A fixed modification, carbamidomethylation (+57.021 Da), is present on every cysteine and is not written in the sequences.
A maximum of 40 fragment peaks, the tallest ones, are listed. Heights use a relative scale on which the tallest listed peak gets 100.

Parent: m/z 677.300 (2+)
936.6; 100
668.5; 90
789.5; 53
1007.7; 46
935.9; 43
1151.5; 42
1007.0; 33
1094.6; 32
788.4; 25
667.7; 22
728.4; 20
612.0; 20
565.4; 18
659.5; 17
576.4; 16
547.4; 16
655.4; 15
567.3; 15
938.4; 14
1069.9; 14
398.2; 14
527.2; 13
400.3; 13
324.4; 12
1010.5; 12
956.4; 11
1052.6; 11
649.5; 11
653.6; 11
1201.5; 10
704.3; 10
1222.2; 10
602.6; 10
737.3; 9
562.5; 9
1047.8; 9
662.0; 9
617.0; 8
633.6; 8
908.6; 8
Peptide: MAGSAFDFENMK(+6.02)
Confidence: 99%
Alternatives: none in contention
PTMs: a heavy SILAC label on K12
Calculated mass: 1352.5836 Da
Intensity explained: 61%
Cleavages seen: 9 of 11
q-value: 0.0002
Source protein: Rab GDP dissociation inhibitor alpha (Gdi1, P50396)
Organism: Mus musculus
Order not shown by the fragments: D7-F8, N10-M11
Peak identities:
y3: 398.2
b5-H2O: 400.3
y4: 527.2
b6-H2O: 547.4
b6: 565.4
y10++: 576.4
y11++: 612.0
precursor-H2O++: 668.5
y6: 789.5
y7: 936.6
b9-H2O: 938.4
b9: 956.4
y8: 1007.7
b10-H2O: 1052.6
y9: 1094.6
y10: 1151.5
b11: 1201.5

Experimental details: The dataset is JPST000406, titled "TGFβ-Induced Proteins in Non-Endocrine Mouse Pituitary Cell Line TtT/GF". The sample comes from Mus musculus. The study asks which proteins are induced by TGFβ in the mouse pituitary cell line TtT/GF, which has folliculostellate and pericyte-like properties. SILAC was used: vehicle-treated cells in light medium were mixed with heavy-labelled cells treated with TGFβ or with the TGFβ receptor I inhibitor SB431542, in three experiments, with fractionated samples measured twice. Experimental condition: strain: TtT/GF; material: cultured cells; silac mix: vehicle (light) and TGFβ (heavy); fraction: fraction 4. Digestion was done with trypsin. Instrument: LTQ Orbitrap. Low-resolution MS/MS; allow 0.5 m/z on fragment masses.